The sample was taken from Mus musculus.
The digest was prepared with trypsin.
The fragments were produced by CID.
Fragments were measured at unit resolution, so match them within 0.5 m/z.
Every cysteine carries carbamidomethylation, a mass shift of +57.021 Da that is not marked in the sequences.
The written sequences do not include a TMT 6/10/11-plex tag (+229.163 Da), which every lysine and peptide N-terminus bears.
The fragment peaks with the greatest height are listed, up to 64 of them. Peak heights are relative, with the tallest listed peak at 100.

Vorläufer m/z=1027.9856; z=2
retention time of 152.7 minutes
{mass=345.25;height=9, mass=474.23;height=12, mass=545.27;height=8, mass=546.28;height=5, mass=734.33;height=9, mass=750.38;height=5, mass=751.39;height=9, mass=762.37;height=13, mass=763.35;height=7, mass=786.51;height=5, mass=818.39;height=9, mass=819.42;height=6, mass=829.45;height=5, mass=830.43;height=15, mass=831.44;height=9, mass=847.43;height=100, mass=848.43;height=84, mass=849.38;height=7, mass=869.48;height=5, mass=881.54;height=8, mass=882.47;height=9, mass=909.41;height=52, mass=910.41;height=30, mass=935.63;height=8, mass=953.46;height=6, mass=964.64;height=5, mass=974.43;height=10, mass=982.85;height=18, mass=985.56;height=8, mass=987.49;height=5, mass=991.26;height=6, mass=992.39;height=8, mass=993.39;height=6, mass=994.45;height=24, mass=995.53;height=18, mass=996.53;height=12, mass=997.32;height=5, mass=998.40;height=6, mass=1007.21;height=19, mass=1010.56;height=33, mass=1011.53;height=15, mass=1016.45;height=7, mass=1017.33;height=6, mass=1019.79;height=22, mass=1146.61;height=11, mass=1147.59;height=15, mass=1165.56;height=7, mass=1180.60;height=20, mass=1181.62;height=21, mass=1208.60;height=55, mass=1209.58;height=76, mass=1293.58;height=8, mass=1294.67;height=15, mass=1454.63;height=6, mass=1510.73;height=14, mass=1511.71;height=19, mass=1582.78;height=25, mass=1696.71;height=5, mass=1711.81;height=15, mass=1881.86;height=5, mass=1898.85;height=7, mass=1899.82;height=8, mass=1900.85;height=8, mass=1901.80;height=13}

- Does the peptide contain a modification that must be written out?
  No modifications to list.

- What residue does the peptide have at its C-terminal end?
  Arginine (R).

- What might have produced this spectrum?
  DEAGCFLWPGFGENAR 0.99

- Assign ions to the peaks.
  y5 = 546.28, y7 = 750.38, y8 = 847.43, y10 = 1146.61, y11 = 1293.58, y13 = 1510.73, b1 = 345.25, b2 = 474.23, b3 = 545.27, b5 = 762.37, b6 = 909.41, b8 = 1208.60, y8-H2O = 829.45, y8-NH3 = 830.43, y9-NH3 = 1016.45, a5 = 734.33, a6 = 881.54, a7 = 994.45, a8 = 1180.60, precursor-NH3 2+ = 1019.79, b5 isotope = 763.35, y8-NH3 isotope = 831.44, b6 isotope = 910.41, y9-NH3 isotope = 1017.33

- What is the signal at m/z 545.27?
  At m/z 545.27 the ion is b3, which denotes the first 3 residues (DEA), charge 1+.